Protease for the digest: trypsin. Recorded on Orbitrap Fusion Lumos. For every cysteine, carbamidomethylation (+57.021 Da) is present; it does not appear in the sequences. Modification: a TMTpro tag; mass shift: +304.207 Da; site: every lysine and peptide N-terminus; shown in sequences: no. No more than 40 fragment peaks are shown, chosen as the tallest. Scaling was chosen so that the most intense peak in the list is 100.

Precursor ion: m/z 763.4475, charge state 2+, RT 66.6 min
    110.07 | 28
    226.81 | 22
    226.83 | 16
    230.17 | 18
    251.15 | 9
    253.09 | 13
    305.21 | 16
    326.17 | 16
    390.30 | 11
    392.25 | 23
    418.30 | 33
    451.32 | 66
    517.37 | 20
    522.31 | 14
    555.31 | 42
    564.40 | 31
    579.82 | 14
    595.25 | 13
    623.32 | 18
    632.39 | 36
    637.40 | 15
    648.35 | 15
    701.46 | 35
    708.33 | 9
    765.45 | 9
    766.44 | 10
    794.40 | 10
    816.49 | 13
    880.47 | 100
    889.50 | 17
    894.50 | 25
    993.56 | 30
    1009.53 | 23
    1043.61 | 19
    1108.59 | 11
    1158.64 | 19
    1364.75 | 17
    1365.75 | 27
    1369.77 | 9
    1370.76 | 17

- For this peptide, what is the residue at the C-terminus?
  K, that is, lysine.

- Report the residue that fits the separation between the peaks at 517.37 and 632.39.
  Spacing 115.02 -> asparagine (N) with deamidation, residue mass 115.03.

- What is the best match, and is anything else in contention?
  LVN[+0.9840]QEWK, probability 99%

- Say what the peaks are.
  305.21 tag ion
390.30 a1
418.30 b1
451.32 y1
517.37 b2
632.39 b3
637.40 y2
766.44 y3
889.50 b5
894.50 y4
1009.53 y5
1108.59 y6

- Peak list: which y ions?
  y1, y2, y3, y4, y5 and y6.

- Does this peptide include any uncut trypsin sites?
  Missed sites: 0.